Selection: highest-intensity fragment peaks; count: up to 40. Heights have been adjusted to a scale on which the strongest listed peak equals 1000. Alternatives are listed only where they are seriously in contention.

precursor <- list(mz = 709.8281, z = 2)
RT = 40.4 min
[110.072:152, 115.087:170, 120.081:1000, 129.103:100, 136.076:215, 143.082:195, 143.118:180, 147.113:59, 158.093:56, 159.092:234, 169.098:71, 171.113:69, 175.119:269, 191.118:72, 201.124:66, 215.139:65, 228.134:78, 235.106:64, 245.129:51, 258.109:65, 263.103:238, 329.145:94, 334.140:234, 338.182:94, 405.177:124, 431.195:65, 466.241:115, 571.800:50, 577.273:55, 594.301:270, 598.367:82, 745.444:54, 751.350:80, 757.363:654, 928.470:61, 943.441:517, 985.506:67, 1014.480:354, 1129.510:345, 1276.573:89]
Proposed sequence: AAFDAWYQQYR [secure, 99%]
PTMs: none; Chemical formula: C67H87N17O18; Calculated mass: 1417.6415 Da; Mass error: +0.1 ppm; Explained intensity: 77%; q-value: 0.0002; Neutral mass: 1417.642 Da; Residues whose order the peaks leave open: none
Ions assigned: a2 at 115.087, imm F at 120.081, imm Y at 136.076, b2 at 143.082, y1-NH3 at 158.093, imm W at 159.092, y1 at 175.119, int FD-CO at 235.106, int FD at 263.103, int AFD at 334.140, y2 at 338.182, b4 at 405.177, y3 at 466.241, y4-NH3 at 577.273, y4 at 594.301, y5 at 757.363, y6 at 943.441, y7 at 1014.480, y8 at 1129.510, y9 at 1276.573

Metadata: The peptides come from proteins digested with trypsin. Recorded on Q Exactive.